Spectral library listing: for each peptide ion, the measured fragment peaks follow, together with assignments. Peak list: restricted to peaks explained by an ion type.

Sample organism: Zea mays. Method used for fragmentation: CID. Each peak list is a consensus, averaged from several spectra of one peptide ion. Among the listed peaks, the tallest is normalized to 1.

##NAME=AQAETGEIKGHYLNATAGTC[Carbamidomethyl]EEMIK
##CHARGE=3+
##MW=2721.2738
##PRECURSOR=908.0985
#MZ	RA	annotation
200.100	0.45	b2
244.124	0.12	int. ATA
383.169	0.21	b4-NH3
483.222	0.22	b5-H2O
520.279	0.20	y4
643.300	0.78	b12 2+
699.844	0.67	b13 2+
748.376	0.37	b14-NH3 2+
756.872	0.25	b14 2+
772.372	0.22	a8
792.385	0.66	b15 2+
800.376	0.13	b8
800.876	0.24	y14 2+
842.900	0.40	b16 2+
869.917	0.21	b17-NH3 2+
878.425	0.69	b17 2+
884.401	0.35	y24 3+
898.396	0.18	b18-NH3 2+
902.423	0.80	precursor-NH3 3+
902.746	1.00	precursor-NH3 3+ iso1
911.438	0.20	b9-NH3
967.403	0.51	y8
1103.024	0.35	y20-NH3 2+
1105.540	0.21	b11-NH3
1166.511	0.16	b22 2+
1210.543	0.14	y11
1226.575	0.21	y22 2+
1227.061	0.26	y22 2+ iso1
1262.085	0.25	y23 2+
1262.578	0.70	y23 2+ iso1
1288.554	0.20	b24 2+
1324.575	0.26	y12
1325.586	0.34	y12 iso1
$$$$
Posterior probability: 99%

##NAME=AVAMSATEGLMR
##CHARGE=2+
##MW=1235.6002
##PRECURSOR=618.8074
#MZ	RA	annotation
242.145	0.14	b3
373.183	0.05	b4
476.257	0.16	y4
524.741	0.06	y10-H2O 2+
605.300	0.20	y5
706.345	0.42	y6
777.381	0.43	y7
846.402	0.10	y8-H2O
864.412	1.00	y8
995.451	0.37	y9
1066.487	0.49	y10
$$$$
Posterior probability: 99%

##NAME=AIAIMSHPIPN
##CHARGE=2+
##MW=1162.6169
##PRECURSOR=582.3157
#MZ	RA	annotation
230.109	0.29	y2
256.161	0.23	b3
341.251	0.05	a4
348.194	0.06	int. HPI
356.132	0.10	int. MSH
369.245	0.07	b4
435.229	0.12	int. SHPI
440.244	0.18	y4
469.215	0.09	int. IMSH
538.272	0.14	y10-NH3 2+
573.300	0.61	precursor-H2O 2+
577.301	0.17	y5
587.314	0.06	b6
664.331	0.29	y6
696.377	0.12	a7
706.359	0.16	b7-H2O
724.372	0.25	b7
778.345	0.08	y7-NH3
795.370	0.72	y7
803.411	0.07	b8-H2O
821.424	0.15	b8
906.512	0.21	a9
908.453	0.46	y8
934.504	0.51	b9
962.469	0.09	y9-NH3
979.489	1.00	y9
$$$$
Posterior probability: 99%